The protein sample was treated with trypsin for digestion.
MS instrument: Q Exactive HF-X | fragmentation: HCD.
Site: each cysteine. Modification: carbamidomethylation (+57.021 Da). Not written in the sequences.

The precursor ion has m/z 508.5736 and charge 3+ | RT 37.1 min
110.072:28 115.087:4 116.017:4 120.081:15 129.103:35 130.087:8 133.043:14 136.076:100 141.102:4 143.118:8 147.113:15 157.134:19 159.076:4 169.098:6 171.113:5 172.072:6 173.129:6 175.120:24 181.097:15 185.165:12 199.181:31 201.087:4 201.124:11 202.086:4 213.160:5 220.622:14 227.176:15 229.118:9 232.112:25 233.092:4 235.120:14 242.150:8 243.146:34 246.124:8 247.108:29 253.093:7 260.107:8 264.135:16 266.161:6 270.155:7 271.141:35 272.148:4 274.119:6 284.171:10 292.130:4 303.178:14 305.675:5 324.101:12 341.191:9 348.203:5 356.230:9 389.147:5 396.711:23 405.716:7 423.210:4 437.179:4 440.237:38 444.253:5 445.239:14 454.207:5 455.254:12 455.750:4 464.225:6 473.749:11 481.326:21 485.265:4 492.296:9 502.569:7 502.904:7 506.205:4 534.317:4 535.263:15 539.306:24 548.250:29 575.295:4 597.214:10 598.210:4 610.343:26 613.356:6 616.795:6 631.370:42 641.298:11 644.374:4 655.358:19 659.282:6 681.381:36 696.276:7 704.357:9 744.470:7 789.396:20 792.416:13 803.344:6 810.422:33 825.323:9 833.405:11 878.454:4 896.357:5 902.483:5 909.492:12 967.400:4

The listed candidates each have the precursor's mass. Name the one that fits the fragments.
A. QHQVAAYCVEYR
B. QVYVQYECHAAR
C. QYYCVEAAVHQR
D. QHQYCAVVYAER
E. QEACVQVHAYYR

Choose C, QYYCVEAAVHQR. b and y ions matched: 1 for A, 1 for B, 17 for C, 1 for D and 1 for E.

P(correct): 99%
Assigned peaks: 110.072 is immonium H | 133.043 is immonium C(cam) | 136.076 is immonium Y | 143.118 is internal AV-CO | 171.113 is internal AV | 175.120 is y1 | 201.087 is internal EA | 201.124 is internal VE-CO | 220.622 is y3^2 | 229.118 is internal VE | 232.112 is internal CV-CO | 242.150 is internal AAV | 260.107 is internal CV | 264.135 is a2 | 270.155 is y4^2 | 274.119 is b2-H2O | 292.130 is b2 | 303.178 is y2 | 305.675 is y5^2 | 324.101 is internal YC | 341.191 is y6^2 | 389.147 is internal CVE | 396.711 is y7-H2O^2 | 405.716 is y7^2 | 423.210 is y3-NH3 | 437.179 is b3-H2O | 440.237 is y3 | 455.254 is y8^2 | 502.569 is p-H2O^3 | 502.904 is p-NH3^3 | 535.263 is y9^2 | 539.306 is y4 | 597.214 is b4-H2O | 610.343 is y5 | 616.795 is y10^2 | 681.381 is y6 | 696.276 is b5-H2O | 792.416 is y7-H2O | 810.422 is y7 | 825.323 is b6-H2O | 896.357 is b7-H2O | 909.492 is y8 | 967.400 is b8-H2O